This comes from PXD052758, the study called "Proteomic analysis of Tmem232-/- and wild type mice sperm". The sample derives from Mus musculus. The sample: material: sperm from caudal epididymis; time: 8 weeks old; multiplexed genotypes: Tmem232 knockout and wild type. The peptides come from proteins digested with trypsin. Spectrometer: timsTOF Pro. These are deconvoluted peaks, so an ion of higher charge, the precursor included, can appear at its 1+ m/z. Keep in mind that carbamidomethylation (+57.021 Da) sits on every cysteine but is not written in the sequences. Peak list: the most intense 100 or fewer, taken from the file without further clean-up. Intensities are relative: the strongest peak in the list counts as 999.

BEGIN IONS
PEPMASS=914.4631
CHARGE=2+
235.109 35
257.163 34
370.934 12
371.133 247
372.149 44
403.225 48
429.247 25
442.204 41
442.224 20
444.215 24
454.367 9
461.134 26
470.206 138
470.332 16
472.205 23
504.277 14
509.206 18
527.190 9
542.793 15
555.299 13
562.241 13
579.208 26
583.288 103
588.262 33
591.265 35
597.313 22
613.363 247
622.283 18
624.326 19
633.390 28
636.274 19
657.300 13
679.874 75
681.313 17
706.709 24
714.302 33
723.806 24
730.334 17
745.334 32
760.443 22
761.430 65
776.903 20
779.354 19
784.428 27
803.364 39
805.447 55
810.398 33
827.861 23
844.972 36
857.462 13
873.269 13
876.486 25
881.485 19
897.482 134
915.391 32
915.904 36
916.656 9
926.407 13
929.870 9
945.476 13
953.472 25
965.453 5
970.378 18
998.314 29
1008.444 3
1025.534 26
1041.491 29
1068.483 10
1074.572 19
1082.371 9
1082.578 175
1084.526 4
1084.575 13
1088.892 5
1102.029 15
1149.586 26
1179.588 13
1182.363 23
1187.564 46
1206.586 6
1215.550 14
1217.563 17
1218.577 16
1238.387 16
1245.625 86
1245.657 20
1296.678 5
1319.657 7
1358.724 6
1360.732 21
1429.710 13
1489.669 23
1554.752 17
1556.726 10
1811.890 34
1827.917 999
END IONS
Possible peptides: {"(-17.03)-QMQVLYGQHFPIEVR": "very high, 99%"}
Theoretical neutral mass: 1826.9138 Da; Bond coverage: 10 of 14; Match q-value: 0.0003; Precursor neutral mass: 1826.912 Da
Fragment assignments:
m/z 257.163: y2-NH3
m/z 371.133: b3
m/z 403.225: y3
m/z 470.206: b4
m/z 504.277: y8-H2O 2+
m/z 583.288: b5
m/z 613.363: y5
m/z 679.874: y11 2+
m/z 760.443: y6
m/z 784.428: y13-H2O 2+
m/z 803.364: b7
m/z 897.482: y7
m/z 1025.534: y8
m/z 1068.483: b9
m/z 1082.578: y9
m/z 1187.564: a10
m/z 1215.550: b10
m/z 1245.625: y10
m/z 1358.724: y11
m/z 1554.752: b13
m/z 1827.917: precursor